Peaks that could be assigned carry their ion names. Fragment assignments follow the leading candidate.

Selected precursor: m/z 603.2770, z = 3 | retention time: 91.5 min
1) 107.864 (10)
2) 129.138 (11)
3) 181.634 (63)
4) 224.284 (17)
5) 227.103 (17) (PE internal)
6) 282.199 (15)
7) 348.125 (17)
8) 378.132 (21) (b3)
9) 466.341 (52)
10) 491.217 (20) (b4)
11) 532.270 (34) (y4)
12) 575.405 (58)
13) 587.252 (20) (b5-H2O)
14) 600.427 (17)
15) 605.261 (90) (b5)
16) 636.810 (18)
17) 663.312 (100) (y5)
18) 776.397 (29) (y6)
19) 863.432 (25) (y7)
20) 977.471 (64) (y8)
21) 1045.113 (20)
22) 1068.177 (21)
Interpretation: TM[Oxidation]EINPENSIMDELR [0.99]
Modified residues: oxidation on M2
Precursor mass error: -2.0 ppm

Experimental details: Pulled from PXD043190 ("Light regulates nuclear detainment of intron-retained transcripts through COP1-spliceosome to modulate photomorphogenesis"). Organism(s): Arabidopsis thaliana. Experimental condition: genotype: DCS2 overexpression (YFP tag); treatment: immunoprecipitation bait DCS2 (YFP tag). Peptides were produced with trypsin as the protease. The measurements used Orbitrap Fusion as the mass spectrometer and HCD for fragmentation.